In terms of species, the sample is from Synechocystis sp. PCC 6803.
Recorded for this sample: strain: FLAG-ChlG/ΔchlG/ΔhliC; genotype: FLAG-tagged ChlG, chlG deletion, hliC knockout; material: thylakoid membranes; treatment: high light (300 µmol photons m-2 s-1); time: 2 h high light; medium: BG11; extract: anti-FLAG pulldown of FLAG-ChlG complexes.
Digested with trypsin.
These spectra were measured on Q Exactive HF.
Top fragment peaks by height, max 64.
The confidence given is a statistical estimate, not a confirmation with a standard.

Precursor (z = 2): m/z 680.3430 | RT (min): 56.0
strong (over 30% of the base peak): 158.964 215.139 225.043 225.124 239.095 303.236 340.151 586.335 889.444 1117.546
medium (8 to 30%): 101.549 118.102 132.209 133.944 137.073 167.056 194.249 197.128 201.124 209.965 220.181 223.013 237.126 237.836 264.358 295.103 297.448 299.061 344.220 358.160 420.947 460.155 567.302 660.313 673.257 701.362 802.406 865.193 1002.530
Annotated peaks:
* 586.335 = y5
* 701.362 = y6 +D
* 802.406 = y7 +T
* 889.444 = y8 +S
* 1002.530 = y9 +I
* 1117.546 = y10 +D
* 358.160 = b3 +ELD
* 225.124 = b2-H2O
* 340.151 = b3-H2O
* 215.139 = a2
* 201.124 = internal IS
Sequence: ELDISTDPWGVK
Match confidence: near certain, 99%
Modifications: none
Molecular formula: C61H94N14O21
Theoretical neutral mass: 1358.6718 Da
Intensity explained: 45%
Bond coverage: 6 of 11
Protein's organism: Synechocystis sp.
Neutral mass: 1358.671 Da
Order taken from the database: E1-L2, P8-K12